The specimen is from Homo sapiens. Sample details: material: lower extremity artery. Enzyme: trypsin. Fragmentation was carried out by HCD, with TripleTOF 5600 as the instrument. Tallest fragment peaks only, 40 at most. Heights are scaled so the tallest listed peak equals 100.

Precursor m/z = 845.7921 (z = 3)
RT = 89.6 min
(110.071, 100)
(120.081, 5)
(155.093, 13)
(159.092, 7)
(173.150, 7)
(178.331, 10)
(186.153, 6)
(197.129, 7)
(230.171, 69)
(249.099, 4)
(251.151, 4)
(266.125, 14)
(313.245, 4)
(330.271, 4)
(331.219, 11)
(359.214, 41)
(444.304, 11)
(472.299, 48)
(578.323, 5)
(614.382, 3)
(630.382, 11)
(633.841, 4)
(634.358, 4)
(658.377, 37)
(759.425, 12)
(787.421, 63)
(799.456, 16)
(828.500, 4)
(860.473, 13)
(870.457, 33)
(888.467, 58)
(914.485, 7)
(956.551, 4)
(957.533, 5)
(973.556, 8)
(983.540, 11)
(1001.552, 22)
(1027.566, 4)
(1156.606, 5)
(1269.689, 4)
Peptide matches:
1) (tmt)-ELWETLHQLEIDK(tmt)FEF [confident]
Modified residues: a TMT 6/10/11-plex tag on the N-terminus and a TMT 6/10/11-plex tag on K13 | Elemental formula: C114[13C]8H181N23[15N]2O33 | Theoretical neutral mass: 2534.3463 Da | Error: +3.2 ppm | Intensity explained: 89% | Bonds covered: 11 of 15 | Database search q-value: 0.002 | Protein match: Troponin T, fast skeletal muscle (TNNT3, P45378) | Position in protein: 213-228 | Organism: Homo sapiens | Stretches of unproven order: H7-Q8, K13-F16
Marked peaks: y4 799.46, y5 +D 914.49, y6 +I 1027.57, y7 +E 1156.61, y8 +L 1269.69, b1 +(tmt)-E 359.21, b2 +L 472.30, b3 +W 658.38, b4 +E 787.42, b5 +T 888.47, b6 +L 1001.55, b8^2+ +HQ 633.84, b5-H2O 870.46, b6-H2O 983.54, a1 331.22, a2 444.30, a3 630.38, a4 759.43, a5 860.47, a6 973.56, internal-LH 251.15, internal-HQ 266.13, immonium H 110.07, immonium F 120.08, immonium W 159.09, cleaved tag 230.17